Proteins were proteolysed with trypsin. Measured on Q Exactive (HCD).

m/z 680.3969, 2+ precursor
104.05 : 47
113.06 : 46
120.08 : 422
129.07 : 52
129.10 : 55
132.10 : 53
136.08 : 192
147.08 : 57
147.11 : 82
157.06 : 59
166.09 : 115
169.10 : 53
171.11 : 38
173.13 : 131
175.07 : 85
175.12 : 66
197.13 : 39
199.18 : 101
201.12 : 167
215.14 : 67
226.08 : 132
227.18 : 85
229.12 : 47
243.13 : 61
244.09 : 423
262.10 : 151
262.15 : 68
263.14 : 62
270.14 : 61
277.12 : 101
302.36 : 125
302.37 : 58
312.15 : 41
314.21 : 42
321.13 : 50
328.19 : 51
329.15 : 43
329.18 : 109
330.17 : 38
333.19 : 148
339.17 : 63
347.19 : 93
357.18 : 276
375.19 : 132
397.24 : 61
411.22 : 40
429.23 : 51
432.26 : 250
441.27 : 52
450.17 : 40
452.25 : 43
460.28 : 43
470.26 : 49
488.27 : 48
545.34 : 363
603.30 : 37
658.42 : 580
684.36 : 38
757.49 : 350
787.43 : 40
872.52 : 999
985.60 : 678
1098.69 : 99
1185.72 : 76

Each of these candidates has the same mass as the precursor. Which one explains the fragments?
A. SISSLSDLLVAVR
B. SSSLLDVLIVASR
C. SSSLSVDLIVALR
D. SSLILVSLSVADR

Option B, SSSLLDVLIVASR. b and y ions that find a matching peak: 6 for A, 16 for B, 7 for C and 3 for D.

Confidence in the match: firm, 99%
Interpreted peaks: 147.08 a2, 157.06 b2-18, 171.11 int(VA), 173.13 int(SL-28), 175.07 b2, 175.12 y1, 199.18 int(LL-28), 201.12 int(SL), 227.18 int(LL), 229.12 int(LD), 244.09 b3-18, 262.10 b3, 262.15 y2, 314.21 int(SLL), 328.19 int(LDV), 333.19 y3, 347.19 a4, 357.18 b4-18, 375.19 b4, 429.23 int(SLLD), 432.26 y4, 441.27 int(LLDV), 460.28 a5, 470.26 b5-18, 488.27 b5, 545.34 y5, 603.30 b6, 658.42 y6, 684.36 b7-18, 757.49 y7, 872.52 y8, 985.60 y9, 1098.69 y10, 1185.72 y11